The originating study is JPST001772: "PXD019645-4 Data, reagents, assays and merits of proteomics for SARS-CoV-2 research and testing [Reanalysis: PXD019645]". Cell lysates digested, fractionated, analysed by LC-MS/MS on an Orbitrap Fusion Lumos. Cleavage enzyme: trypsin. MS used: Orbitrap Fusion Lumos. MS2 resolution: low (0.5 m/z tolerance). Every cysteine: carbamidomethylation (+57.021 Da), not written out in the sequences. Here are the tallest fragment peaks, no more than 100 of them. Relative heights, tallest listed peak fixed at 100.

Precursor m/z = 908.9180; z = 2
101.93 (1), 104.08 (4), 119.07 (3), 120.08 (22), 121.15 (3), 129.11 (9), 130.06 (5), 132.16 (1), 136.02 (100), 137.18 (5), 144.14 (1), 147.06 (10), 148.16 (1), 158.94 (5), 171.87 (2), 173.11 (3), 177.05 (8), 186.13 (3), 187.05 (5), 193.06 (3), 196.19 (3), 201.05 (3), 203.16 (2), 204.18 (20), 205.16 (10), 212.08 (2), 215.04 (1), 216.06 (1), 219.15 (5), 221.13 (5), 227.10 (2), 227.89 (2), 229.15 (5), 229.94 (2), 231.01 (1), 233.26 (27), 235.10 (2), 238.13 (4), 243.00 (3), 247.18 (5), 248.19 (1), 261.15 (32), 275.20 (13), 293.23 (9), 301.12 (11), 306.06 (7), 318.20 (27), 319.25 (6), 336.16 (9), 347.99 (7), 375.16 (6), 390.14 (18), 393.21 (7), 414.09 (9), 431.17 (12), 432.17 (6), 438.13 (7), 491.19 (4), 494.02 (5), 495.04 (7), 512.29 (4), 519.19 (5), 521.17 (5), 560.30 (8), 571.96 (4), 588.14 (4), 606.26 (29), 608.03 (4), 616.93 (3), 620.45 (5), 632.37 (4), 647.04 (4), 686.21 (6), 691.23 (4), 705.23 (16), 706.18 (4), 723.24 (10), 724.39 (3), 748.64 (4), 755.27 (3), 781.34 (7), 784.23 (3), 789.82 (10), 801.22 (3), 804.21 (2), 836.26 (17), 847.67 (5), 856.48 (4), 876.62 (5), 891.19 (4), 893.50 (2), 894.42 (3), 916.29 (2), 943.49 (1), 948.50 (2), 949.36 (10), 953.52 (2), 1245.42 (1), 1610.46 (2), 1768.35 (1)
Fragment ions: 261.15 (b2), 606.26 (y5), 233.26 (a2), 120.08 (imm(F)), 390.14 (y3), 836.26 (y7), 705.23 (y6), 147.06 (y1), 949.36 (y8), 129.11 (y1-H2O), 375.16 (b3-NH3), 521.17 (b4), 519.19 (y4), 158.94 (imm(W)), 706.18 (y6+i), 104.08 (imm(M)), 588.14 (y5-H2O), 243.00 (b2-H2O)
Leading candidate: LFMEM(+15.99)AELMVSEGWK
Match probability: 95%
Other contenders: nothing close
Intensity explained: 32%; Residues whose order the peaks leave open: L1-F2, M3-E4, M5-E7, G13-W14